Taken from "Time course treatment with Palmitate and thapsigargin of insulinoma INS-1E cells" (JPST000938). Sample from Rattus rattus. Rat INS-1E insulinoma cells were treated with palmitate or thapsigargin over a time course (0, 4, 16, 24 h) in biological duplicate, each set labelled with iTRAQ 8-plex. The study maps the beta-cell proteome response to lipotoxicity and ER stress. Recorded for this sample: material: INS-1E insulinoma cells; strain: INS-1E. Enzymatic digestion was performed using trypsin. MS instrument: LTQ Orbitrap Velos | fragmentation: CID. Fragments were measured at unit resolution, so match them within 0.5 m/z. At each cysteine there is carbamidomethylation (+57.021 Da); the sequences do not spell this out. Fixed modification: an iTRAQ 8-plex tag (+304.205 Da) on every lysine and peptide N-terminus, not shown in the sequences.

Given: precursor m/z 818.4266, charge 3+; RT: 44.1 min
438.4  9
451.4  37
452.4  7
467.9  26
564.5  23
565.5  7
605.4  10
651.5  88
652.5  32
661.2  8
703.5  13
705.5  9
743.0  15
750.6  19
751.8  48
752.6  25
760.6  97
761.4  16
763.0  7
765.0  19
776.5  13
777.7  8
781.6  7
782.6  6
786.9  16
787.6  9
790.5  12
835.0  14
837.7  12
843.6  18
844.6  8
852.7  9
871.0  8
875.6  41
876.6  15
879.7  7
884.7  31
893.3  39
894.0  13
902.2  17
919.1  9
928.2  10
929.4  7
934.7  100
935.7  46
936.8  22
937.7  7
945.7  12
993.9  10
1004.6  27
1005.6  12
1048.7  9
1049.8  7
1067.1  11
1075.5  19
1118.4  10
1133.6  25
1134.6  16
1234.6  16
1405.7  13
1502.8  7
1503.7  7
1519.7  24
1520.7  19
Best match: GGGEGNVEETGNNPSVSLK
Est. probability: 0.99
PTMs: only the fixed ones
Molecular formula: C88[13C]14H169N29[15N]2O38
Monoisotopic mass: 2452.2655 Da
Mass error: -3.1 ppm
Bond coverage: 13 of 18
Residues the ladder does not order: G1-E4, G5-N6, G11-N12
Annotation: 934.7 (y6), 760.6 (b13++), 651.5 (y3), 935.7 (y6 13C), 875.6 (b7), 893.3 (b16-H2O++), 451.4 (y1), 652.5 (y3 13C), 1004.6 (b8), 467.9 (y6++), 1133.6 (b9), 1519.7 (b13), 564.5 (y2), 1520.7 (b13 13C), 750.6 (y4), 843.6 (b15-H2O++), 902.2 (b16++), 1234.6 (b10), 1134.6 (b9 13C), 876.6 (b7 13C), 776.5 (b6), 703.5 (b12++), 1405.7 (b12), 837.7 (y5), 1005.6 (b8 13C), 945.7 (b17++), 605.4 (b4), 1048.7 (y7), 852.7 (b15++), 661.2 (y10++), 777.7 (b6 13C), 1503.7 (b13-NH3 13C), 1049.8 (y7 13C), 452.4 (y1 13C), 1502.8 (b13-NH3), 565.5 (y2 13C)